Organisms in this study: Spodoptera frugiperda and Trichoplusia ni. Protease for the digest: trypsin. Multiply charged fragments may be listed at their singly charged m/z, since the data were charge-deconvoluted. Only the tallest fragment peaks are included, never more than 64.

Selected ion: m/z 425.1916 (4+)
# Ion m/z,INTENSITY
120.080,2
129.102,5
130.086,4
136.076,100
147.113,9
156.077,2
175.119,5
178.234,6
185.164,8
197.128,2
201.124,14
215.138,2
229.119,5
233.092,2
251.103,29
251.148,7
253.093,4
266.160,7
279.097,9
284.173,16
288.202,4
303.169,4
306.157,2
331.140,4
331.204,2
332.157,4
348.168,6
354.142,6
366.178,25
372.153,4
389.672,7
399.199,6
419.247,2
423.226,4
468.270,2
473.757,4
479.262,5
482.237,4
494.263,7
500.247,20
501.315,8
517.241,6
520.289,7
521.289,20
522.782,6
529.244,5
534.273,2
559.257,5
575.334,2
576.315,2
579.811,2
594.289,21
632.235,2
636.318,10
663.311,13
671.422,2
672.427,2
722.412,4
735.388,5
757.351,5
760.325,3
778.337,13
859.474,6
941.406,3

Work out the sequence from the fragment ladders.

The precursor at m/z 425.1916 with charge 4+ has a neutral mass of 1696.737 Da.

y ions: C-terminus first, starting mass water plus a proton (19.018):
y1 147.113: +128.095 = K
y2 284.173: +137.060 = H
y3 399.199: +115.026 = D
y4 500.247: +101.048 = T
y5 663.311: +163.064 = Y
y6 778.337: +115.026 = D
y7 941.406: +163.069 = Y
Interval from the last y ion to the full peptide (MH+): 756.34 = a stretch of undetermined residues

b ladder, read from the N-terminal end, beginning with a proton (1.007):
b2 229.119: +228.112 = possibly D + L/I, or E + V, or M + P
b3 366.178: +137.059 = H
b4 479.262: +113.084 = L/I
b5 594.289: +115.027 = D
b6 757.351: +163.062 = Y

These steps get as far as <228.112>HLDYYDYTDHK, leaving the gaps open. Each L may be isoleucine.

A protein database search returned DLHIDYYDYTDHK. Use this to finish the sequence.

228.112 = DL (calculated 228.111)
Peptide mass: 1696.737 Da (calculated).

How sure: firm
What each peak is:
mz,ion
147.113,y(1)
284.173,y(2)
399.199,y(3)
500.247,y(4)
663.311,y(5)
332.157,y(5)²⁺
778.337,y(6)
389.672,y(6)²⁺
941.406,y(7)
229.119,b(2)
366.178,b(3)
479.262,b(4)
594.289,b(5)
757.351,b(6)
129.102,y(1)-H2O
130.086,y(1)-NH3
266.160,y(2)-H2O
482.237,y(4)-H2O
760.325,y(6)-H2O
348.168,b(3)-H2O
201.124,a(2)
251.103,int(DY-CO)
251.148,int(LH)
253.093,int(DH)
279.097,int(DY)
354.142,int(TDH)
529.244,int(HIDY)
136.076,immonium Y